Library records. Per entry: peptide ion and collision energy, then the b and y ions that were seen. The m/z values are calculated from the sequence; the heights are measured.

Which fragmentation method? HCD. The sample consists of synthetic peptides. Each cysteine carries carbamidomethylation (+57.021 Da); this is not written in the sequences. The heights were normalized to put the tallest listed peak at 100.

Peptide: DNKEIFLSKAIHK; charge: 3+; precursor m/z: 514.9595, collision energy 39
147.113 ... 100.00 = y1,
230.077 ... 12.00 = b2,
284.172 ... 81.01 = y2,
298.698 ... 5.00 = y5(2+),
342.214 ... 23.00 = y6(2+),
358.172 ... 16.00 = b3,
397.256 ... 18.01 = y3,
398.756 ... 9.00 = y7(2+),
468.293 ... 43.99 = y4,
472.290 ... 13.00 = y8(2+),
487.215 ... 41.99 = b4,
528.832 ... 6.00 = y9(2+),
593.353 ... 8.00 = y10(2+),
596.388 ... 20.00 = y5,
600.299 ... 33.01 = b5,
657.401 ... 6.00 = y11(2+),
683.420 ... 52.98 = y6,
747.367 ... 16.00 = b6,
796.504 ... 17.00 = y7,
860.451 ... 3.00 = b7,
943.572 ... 14.00 = y8,
1056.656 ... 3.00 = y9,
1185.699 ... 2.00 = y10

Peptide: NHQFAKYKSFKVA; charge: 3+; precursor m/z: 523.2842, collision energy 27
189.123 ... 81.85 = y2,
252.109 ... 97.72 = b2,
380.168 ... 22.72 = b3,
421.742 ... 25.00 = y7(2+),
509.267 ... 45.45 = b8(2+),
551.319 ... 27.28 = y5,
594.842 ... 27.28 = y10(2+),
598.273 ... 31.83 = b5,
658.872 ... 72.75 = y11(2+),
679.414 ... 25.00 = y6,
690.365 ... 100.00 = b11(2+),
726.368 ... 25.00 = b6,
739.899 ... 20.46 = b12(2+),
842.477 ... 25.00 = y7

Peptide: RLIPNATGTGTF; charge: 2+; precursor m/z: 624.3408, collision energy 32
166.086 ... 47.00 = y1,
267.134 ... 22.00 = y2,
270.192 ... 8.00 = b2,
324.155 ... 5.00 = y3,
333.208 ... 7.00 = b6(2+),
383.277 ... 100.00 = b3,
383.732 ... 5.00 = b7(2+),
462.767 ... 2.00 = b9(2+),
491.277 ... 2.00 = b10(2+),
541.801 ... 4.00 = b11(2+),
583.272 ... 5.00 = y6,
594.372 ... 18.01 = b5,
654.309 ... 3.00 = y7,
665.409 ... 35.01 = b6,
766.457 ... 37.01 = b7,
823.478 ... 33.01 = b8,
865.405 ... 18.99 = y9,
924.526 ... 36.01 = b9,
981.548 ... 49.00 = b10,
1082.595 ... 22.00 = b11

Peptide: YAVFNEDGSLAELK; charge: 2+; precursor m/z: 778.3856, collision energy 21
147.113 ... 12.00 = y1,
235.108 ... 100.00 = b2,
260.197 ... 25.00 = y2,
334.176 ... 77.00 = b3,
389.239 ... 20.00 = y3,
460.277 ... 18.01 = y4,
481.245 ... 18.99 = b4,
538.267 ... 4.00 = y10(2+),
573.361 ... 8.00 = y5,
595.287 ... 11.00 = b5,
611.801 ... 20.00 = y11(2+),
660.393 ... 6.00 = y6,
661.335 ... 70.02 = y12(2+),
696.854 ... 7.00 = y13(2+),
717.414 ... 25.00 = y7,
724.330 ... 10.00 = b6,
832.441 ... 50.00 = y8,
839.357 ... 7.00 = b7,
896.378 ... 1.00 = b8,
961.484 ... 30.00 = y9,
983.411 ... 2.00 = b9,
1075.527 ... 66.02 = y10,
1096.495 ... 3.00 = b10,
1167.532 ... 5.00 = b11,
1222.595 ... 91.02 = y11,
1296.574 ... 7.00 = b12,
1321.663 ... 21.00 = y12,
1392.701 ... 3.00 = y13,
1409.658 ... 3.00 = b13

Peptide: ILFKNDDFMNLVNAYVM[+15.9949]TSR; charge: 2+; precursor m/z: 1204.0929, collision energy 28
175.119 ... 16.66 = y1,
227.175 ... 30.76 = b2,
262.151 ... 7.69 = y2,
363.199 ... 21.79 = y3,
374.244 ... 15.38 = b3,
502.339 ... 15.38 = b4,
510.234 ... 39.75 = y4,
609.302 ... 38.45 = y5,
616.382 ... 16.66 = b5,
731.409 ... 35.89 = b6,
772.366 ... 47.44 = y6,
843.403 ... 34.62 = y7,
846.436 ... 43.58 = b7,
957.446 ... 100.00 = y8,
993.504 ... 26.93 = b8,
1017.475 ... 50.00 = y17(2+),
1056.514 ... 58.98 = y9,
1091.009 ... 84.62 = y18(2+),
1124.544 ... 26.93 = b9,
1147.551 ... 17.94 = y19(2+),
1169.598 ... 34.62 = y10,
1238.587 ... 20.51 = b10,
1283.641 ... 52.59 = y11,
1351.672 ... 20.51 = b11,
1414.682 ... 29.49 = y12,
1561.750 ... 35.89 = y13,
1564.783 ... 8.97 = b13